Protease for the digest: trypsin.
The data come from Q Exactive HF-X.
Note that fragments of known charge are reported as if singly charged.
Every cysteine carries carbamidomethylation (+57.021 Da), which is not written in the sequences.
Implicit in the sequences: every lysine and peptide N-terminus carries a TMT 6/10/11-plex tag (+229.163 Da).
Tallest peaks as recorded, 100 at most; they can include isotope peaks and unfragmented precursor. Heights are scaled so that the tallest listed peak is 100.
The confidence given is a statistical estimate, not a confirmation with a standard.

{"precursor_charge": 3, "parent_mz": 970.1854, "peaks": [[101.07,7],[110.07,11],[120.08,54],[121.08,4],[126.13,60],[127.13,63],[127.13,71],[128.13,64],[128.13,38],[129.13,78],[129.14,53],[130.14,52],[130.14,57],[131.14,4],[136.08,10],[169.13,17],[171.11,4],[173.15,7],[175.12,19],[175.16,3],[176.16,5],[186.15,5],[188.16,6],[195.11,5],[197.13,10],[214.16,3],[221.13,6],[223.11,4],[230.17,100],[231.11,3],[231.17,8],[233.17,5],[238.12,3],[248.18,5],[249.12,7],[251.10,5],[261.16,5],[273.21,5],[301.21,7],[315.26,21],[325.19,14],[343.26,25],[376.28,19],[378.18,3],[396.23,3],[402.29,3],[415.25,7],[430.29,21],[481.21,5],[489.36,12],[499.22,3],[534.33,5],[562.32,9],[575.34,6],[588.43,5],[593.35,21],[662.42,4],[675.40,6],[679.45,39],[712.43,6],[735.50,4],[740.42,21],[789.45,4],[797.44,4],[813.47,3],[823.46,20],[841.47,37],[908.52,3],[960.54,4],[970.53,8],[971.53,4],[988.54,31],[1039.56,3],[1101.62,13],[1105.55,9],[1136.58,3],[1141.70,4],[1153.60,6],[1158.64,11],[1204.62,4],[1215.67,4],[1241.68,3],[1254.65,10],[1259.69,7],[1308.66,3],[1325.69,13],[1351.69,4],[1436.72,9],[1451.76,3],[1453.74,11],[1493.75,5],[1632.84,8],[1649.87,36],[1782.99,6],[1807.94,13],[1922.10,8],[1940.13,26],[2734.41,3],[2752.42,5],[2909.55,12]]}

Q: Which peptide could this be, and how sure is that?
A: ISYFTFIGTPVQATNMNDFKR
Match confidence: very high, 99%

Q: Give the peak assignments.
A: 230.17 -> whole tag | 129.13 -> reporter | 127.13 -> reporter | 128.13 -> reporter | 127.13 -> reporter | 126.13 -> reporter | 130.14 -> reporter | 120.08 -> immonium F | 129.14 -> reporter | 130.14 -> reporter | 679.45 -> y3 | 128.13 -> reporter | 841.47 -> b5 | 1649.87 -> y12 | 988.54 -> b6 | 343.26 -> b1 | 593.35 -> b3 | 740.42 -> b4 | 430.29 -> b2 | 315.26 -> a1 | 823.46 -> b5-H2O | 175.12 -> y1 | 169.13 -> PV-CO internal | 325.19 -> PVQ internal | 1325.69 -> y9 | 1807.94 -> y14 | 1101.62 -> b7 | 1453.74 -> y10 | 1158.64 -> b8 | 197.13 -> PV internal | 1254.65 -> y8 | 136.08 -> immonium Y | 1436.72 -> y10-NH3 | 231.17 -> whole tag 13C | 1632.84 -> y12-NH3 | 1259.69 -> b9 | 249.12 -> FT internal | 101.07 -> immonium Q | 1153.60 -> y7 | 221.13 -> FT-CO internal | 575.34 -> b3-H2O | 712.43 -> a4 | 233.17 -> FI-CO internal | 251.10 -> SY internal | 261.16 -> FI internal | 121.08 -> immonium F 13C | 960.54 -> a6 | 223.11 -> SY-CO internal | 662.42 -> y3-NH3 | 131.14 -> reporter | 171.11 -> IG internal | 1136.58 -> y7-NH3 | 908.52 -> y5 | 1241.68 -> b9-H2O | 231.11 -> FT-H2O internal | 1039.56 -> y6 | 813.47 -> a5 | 402.29 -> a2 | 1308.66 -> y9-NH3 | 396.23 -> PVQA internal | 499.22 -> SYFT internal

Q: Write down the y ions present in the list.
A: y1, y3, y5, y6, y7, y8, y9, y10, y12 and y14.

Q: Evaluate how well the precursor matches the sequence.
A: Calculated m/z 970.1859 implies an error of -0.5 ppm.

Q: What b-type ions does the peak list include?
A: b1, b2, b3, b4, b5, b6, b7, b8 and b9.

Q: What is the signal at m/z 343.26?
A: The peak at m/z 343.26 comes from b1, that is, the first residue (I), charge 1+.